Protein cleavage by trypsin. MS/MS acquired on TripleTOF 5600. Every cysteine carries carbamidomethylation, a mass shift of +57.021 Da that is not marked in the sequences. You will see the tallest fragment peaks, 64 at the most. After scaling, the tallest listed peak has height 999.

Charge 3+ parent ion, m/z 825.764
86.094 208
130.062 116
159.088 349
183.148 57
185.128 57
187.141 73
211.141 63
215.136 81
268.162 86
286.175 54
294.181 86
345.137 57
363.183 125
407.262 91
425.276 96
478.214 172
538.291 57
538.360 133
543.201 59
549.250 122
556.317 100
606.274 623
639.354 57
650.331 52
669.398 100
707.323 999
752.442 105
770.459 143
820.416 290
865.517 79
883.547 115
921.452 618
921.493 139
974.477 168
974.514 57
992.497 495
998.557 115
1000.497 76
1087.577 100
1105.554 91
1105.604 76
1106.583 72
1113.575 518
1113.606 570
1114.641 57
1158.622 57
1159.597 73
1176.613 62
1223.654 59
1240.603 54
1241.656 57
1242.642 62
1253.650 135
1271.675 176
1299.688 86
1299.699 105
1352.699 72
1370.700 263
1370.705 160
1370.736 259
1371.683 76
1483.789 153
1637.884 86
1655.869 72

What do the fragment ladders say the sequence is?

The 3+ precursor ion, m/z 825.764, has neutral mass 2474.270 Da.

y ladder as read from the C-terminus, with water plus a proton (19.018) as the base:
y 363.183: +344.165 = a gap, left open
y 478.214: +115.031 = D
y 549.250: +71.036 = A
y 606.274: +57.024 = G
y 707.323: +101.049 = T
y 820.416: +113.093 = L/I
y 921.452: +101.036 = T
y 992.497: +71.045 = A
y 1176.613: +184.116 = maybe A + L/I; order not shown
The gap from the last y ion to the whole peptide (MH+) is 1298.66, which corresponds to a gap, left open

b ladder, starting at 1.007 for a proton, read from the N-terminus:
b2 211.141: +210.134 = maybe L/I + P; order not shown
b4 425.276: +214.135 = maybe L/I + T; order not shown
b5 538.360: +113.084 = L/I
b6 669.398: +131.038 = M
b7 770.459: +101.061 = T
b8 883.547: +113.088 = L/I
b9 998.557: +115.010 = D
b10 1113.575: +115.018 = D
b12 1370.700: +257.125 = maybe A + W, or E + K; order not shown
b13 1483.789: +113.089 = L/I
b15 1655.869: +172.080 = maybe A + T; order not shown

Across the two ladders, b 1113.575 to the complement of y 1176.613: 186.10 = W
Across the two ladders, b 1370.700 to the complement of y 1176.613: 71.03 = A

Sequence with mass gaps: (210.134 Da)(214.135 Da)LMTLDDWALATLTGAD(344.165 Da). Mass does not tell L from I, so L stands for either.

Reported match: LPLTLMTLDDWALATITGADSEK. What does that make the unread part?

210.134: LP, 210.137 by calculation
214.135: LT, 214.132 by calculation
344.165: SEK, 344.170 by calculation
Its calculated mass is 2474.261 Da, and the precursor gives 2474.270.

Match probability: 98%
Fragment matches:
m/z 707.323: y7
m/z 606.274: y6
m/z 921.452: y9
m/z 1113.575: b10
m/z 992.497: y10
m/z 820.416: y8
m/z 1370.700: b12
m/z 86.094: imm(L/I)
m/z 1271.675: a11
m/z 478.214: y4
m/z 974.477: y10-H2O
m/z 1483.789: b13
m/z 770.459: b7
m/z 538.360: b5
m/z 363.183: y3
m/z 549.250: y5
m/z 883.547: b8
m/z 998.557: b9
m/z 752.442: b7-H2O
m/z 556.317: int(PLTLM)
m/z 669.398: b6
m/z 1087.577: y11-H2O
m/z 425.276: b4
m/z 1105.554: y11
m/z 407.262: b4-H2O
m/z 1299.688: b11
m/z 1637.884: b15-H2O
m/z 865.517: b8-H2O
m/z 1159.597: y12-NH3
m/z 1352.699: b12-H2O
m/z 1655.869: b15
m/z 211.141: b2
m/z 1176.613: y12
m/z 183.148: a2
m/z 185.128: int(AL)
m/z 286.175: int(LAT)